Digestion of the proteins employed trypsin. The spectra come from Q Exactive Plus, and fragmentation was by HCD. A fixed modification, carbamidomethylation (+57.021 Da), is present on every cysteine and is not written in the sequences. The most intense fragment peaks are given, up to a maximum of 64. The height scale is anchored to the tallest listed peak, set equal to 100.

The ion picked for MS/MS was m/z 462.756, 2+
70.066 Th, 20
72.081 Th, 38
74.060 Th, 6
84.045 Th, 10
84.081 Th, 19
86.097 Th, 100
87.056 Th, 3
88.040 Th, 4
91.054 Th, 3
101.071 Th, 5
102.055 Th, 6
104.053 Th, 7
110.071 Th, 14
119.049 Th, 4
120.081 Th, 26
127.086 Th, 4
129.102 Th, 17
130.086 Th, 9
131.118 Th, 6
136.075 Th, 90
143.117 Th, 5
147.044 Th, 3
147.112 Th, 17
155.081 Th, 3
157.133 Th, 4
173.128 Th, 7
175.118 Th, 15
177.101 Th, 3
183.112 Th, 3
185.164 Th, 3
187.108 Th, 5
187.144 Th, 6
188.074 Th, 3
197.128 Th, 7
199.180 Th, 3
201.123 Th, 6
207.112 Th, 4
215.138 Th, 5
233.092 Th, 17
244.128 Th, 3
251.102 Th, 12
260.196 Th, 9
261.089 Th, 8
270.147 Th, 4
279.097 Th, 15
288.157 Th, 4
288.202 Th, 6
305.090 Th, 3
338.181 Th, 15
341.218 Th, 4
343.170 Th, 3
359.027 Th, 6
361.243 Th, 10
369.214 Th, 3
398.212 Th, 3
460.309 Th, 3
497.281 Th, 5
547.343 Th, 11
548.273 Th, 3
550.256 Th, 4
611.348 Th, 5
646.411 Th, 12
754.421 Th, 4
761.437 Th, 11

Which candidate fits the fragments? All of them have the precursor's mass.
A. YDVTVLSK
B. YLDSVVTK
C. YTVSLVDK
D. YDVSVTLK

The answer is YDVSVTLK, option D. Matched ions (b and y): 5 for A, 2 for B, 2 for C and 8 for D.

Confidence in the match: firm
Assignments: immonium L/I at 86.097 | immonium Y at 136.075 | immonium V at 72.081 | immonium K-17 at 84.081 | y1-18 at 129.102 | y1 at 147.112 | b2 at 279.097 | y6 at 646.411 | a2 at 251.102 | y7 at 761.437 | y5 at 547.343 | y3 at 361.243 | y1-17 at 130.086 | y2 at 260.196 | b2-18 at 261.089 | int. TL-18 at 197.128 | int. VT-28 at 173.128 | int. TL-28 at 187.144 | int. VT at 201.123 | immonium T at 74.060 | int. TL at 215.138 | int. VS at 187.108 | int. SVT at 288.157 | immonium D at 88.040 | int. VT-18 at 183.112 | y4 at 460.309